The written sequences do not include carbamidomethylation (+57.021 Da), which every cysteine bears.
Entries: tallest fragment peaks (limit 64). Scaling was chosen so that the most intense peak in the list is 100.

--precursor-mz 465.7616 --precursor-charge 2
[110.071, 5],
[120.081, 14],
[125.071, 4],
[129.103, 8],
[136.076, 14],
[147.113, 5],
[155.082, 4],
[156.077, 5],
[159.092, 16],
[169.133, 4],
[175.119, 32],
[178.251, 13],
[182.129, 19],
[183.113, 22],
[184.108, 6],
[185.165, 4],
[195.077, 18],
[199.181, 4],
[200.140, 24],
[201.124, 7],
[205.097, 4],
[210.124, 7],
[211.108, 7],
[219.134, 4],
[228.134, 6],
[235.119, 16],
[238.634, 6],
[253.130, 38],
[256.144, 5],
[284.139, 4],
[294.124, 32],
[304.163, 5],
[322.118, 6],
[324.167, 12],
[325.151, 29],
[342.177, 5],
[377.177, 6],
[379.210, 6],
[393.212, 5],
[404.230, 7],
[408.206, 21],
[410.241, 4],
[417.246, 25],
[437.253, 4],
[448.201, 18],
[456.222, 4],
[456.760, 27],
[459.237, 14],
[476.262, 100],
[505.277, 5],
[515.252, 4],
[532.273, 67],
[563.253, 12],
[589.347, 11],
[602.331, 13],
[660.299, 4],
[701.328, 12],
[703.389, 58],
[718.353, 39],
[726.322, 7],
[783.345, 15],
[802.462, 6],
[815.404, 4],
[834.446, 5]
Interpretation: QVNIPGFR (very high)
Modified residues: none
Mass error: +0.4 ppm
Backbone bonds with an ion: 6 of 7
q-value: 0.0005
Order not shown by the fragments: G6-F7
Annotation: {"175.12": "y1", "379.21": "y3", "476.26": "y4", "238.63": "y4++", "589.35": "y5", "703.39": "y6", "802.46": "y7", "228.13": "b2", "342.18": "b3", "459.24": "y4-NH3", "210.12": "b2-H2O", "211.11": "b2-NH3", "324.17": "b3-H2O", "325.15": "b3-NH3", "437.25": "b4-H2O", "200.14": "a2", "456.76": "precursor-H2O++", "155.08": "internal PG", "205.10": "internal GF", "120.08": "immonium F"}
Apparently also in the isolation window: NPWDLER, charge 2, m/z 465.23; its peaks: y2 304.16, y3 417.25, y4 532.27, y5 718.35, y6 815.40

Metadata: Origin (species): Moorella thermoacetica ATCC 39073. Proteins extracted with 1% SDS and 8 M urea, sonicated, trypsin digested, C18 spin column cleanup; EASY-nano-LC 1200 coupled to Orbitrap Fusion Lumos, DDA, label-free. For digestion, trypsin was used. Fragmentation was carried out by HCD, with Orbitrap Fusion Lumos as the instrument.